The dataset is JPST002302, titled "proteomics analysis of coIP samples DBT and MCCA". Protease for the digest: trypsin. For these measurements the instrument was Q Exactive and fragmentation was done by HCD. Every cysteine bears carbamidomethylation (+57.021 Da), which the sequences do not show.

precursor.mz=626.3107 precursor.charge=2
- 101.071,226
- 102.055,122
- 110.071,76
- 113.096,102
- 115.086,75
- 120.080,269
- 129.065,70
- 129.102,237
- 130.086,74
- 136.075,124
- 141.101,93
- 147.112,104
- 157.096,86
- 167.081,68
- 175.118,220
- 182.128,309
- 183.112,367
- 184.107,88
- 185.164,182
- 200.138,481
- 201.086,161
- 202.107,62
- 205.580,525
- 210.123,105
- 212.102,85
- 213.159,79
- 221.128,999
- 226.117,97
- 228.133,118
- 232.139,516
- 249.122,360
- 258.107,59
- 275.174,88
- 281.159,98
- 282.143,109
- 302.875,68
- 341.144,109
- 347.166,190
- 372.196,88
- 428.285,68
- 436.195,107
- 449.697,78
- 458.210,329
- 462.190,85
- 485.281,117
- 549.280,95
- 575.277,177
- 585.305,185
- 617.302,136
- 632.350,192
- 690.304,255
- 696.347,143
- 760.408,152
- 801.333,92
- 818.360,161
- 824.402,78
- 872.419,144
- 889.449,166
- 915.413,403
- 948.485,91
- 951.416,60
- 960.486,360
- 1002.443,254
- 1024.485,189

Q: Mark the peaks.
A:
200.138 a2
960.486 y8-CH4SO
120.080 Imm-F
101.071 a1
175.118 y1
632.350 y5-CH4SO
1024.485 y8
889.449 y7-CH4SO
760.408 y6-CH4SO
696.347 y5
617.302 parent-H2O^2+
102.055 Imm-E
228.133 b2
485.281 y4-CH4SO
282.143 b3-NH3
436.195 y3
210.123 b2-H2O
281.159 b3-H2O
549.280 y4
372.196 y3-CH4SO
824.402 y6

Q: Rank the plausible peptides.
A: QVAEQFLNM(ox)R
Confidence: 0.99
Next best: none close
Likely co-fragmented peptide: TFSPQDLDDGR [z=2] - y2 232.139, b2 249.122, y3 347.166, y4 462.190, y5 575.277, y6 690.304, y7 818.360, y8 915.413, y9 1002.443